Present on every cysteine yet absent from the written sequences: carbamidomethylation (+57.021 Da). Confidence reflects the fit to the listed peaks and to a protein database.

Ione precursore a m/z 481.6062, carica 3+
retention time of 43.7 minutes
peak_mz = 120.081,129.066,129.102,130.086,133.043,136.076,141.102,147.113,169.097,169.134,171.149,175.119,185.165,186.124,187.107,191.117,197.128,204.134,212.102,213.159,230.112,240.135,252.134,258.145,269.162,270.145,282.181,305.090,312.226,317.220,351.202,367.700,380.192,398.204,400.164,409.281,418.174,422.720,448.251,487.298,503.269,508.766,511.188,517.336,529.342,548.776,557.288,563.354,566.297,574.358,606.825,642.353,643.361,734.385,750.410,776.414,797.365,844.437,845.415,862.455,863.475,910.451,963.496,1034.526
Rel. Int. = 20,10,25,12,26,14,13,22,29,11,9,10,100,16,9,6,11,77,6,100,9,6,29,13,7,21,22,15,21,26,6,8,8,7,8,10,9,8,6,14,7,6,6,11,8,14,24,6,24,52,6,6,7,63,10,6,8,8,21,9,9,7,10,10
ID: LVVPATQCGSLIGK, 0.99
Modified residues: only the fixed ones | Elemental formula: C63H111N17O19S | Calculated mass: 1441.7963 Da | Precursor error: +0.3 ppm | Bonds covered: 11 of 13 | Protein: Poly(rC)-binding protein 1 (PCBP1, Q15365) | Location: 102-115 | Neutral mass: 1441.797 Da
Matched peaks:
129.102 y1-H2O
130.086 y1-NH3
133.043 imm C(cam)
141.102 internal-PA-CO
147.113 y1
169.097 internal-PA
169.134 internal-VP-CO
185.165 a2
186.124 y2-H2O
187.107 y2-NH3
197.128 internal-VP
204.134 y2
212.102 internal-TQ-H2O
213.159 b2
230.112 internal-TQ
240.135 internal-GSL-H2O
252.134 internal-PAT-H2O
258.145 internal-GSL
270.145 internal-PAT
305.090 internal-CGS
312.226 b3
317.220 y3
367.700 y7++
398.204 internal-PATQ
409.281 b4
418.174 internal-CGSL
422.720 y8-H2O++
508.766 y10-H2O++
517.336 y5
557.288 y11-H2O++
563.354 b6-H2O
566.297 y11++
574.358 y6
606.825 y12-H2O++
734.385 y7
844.437 y8-H2O
845.415 y8-NH3
862.455 y8
963.496 y9
1034.526 y10

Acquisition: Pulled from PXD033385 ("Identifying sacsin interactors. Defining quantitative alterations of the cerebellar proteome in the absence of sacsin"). Species listed for the study: Homo sapiens and Mus musculus. Sample conditions: strain: C57BL/6; material: cerebellum; genotype: wild type; extract: whole tissue lysate (8 M urea); method: Orbitrap Exploris 480. Proteins were subjected to digestion with trypsin. Fragmentation was carried out by HCD.